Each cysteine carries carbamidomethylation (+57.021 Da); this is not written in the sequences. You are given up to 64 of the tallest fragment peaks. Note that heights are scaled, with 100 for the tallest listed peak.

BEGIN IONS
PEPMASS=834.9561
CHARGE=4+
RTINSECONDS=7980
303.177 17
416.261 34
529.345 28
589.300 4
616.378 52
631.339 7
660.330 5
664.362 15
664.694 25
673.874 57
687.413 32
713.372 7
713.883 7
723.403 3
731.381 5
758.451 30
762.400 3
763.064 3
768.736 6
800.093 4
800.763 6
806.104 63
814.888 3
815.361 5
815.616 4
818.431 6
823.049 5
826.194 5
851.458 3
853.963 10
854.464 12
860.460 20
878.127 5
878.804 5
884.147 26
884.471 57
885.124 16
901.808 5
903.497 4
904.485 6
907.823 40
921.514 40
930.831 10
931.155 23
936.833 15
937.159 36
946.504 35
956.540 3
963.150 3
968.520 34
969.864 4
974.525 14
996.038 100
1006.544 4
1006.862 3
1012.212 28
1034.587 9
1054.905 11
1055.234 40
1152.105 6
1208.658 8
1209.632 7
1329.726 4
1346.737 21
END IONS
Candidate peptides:
1. RTLPSPPPEEAHLPLAGQVPSQLYAASLLQR (confidence 0.90)
Modified residues: none
Chemical formula: C150H242N42O44
Mass error: -1.1 ppm
Explained intensity: 75%
Cleavages seen: 14 of 30
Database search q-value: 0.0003
Source protein: Protein bassoon (Bsn, O88737)
Precursor neutral mass: 3335.795 Da
Peak annotations:
ion	m/z
y2	303.177
y3	416.261
y4	529.345
internal-PSQLY	589.300
y5	616.378
b18 3+	631.339
internal-PSQLYA	660.330
b19 3+	664.362
b19 3+ M+1	664.694
y12 2+	673.874
y6	687.413
b13 2+	713.372
y13 2+	723.403
y7	758.451
b23 3+	806.104
y16 2+	851.458
b16 2+	853.963
b16 2+ M+1	854.464
b24 3+	860.460
b25 3+	884.147
y8-H2O	903.497
y8-NH3	904.485
b26 3+	907.823
y8	921.514
b27 3+	936.833
b18 2+	946.504
y18 2+	956.540
b28 3+	974.525
b19 2+	996.038
b29 3+	1012.212
y9	1034.587
b30 3+	1054.905
b30 3+ M+1	1055.234
b22 2+	1152.105
b23 2+	1208.658
y12-NH3	1329.726
y12	1346.737

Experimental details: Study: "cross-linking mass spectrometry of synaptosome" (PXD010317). The biological material was derived from Mus musculus. Experimental condition: run type: fraction series; strain: C57BL/6; material: hippocampus; extract: synaptosome fraction; treatment: DSSO cross-linking; fraction: SCX fraction 17. Protease for the digest: trypsin. Acquired on LTQ Orbitrap Elite with CID.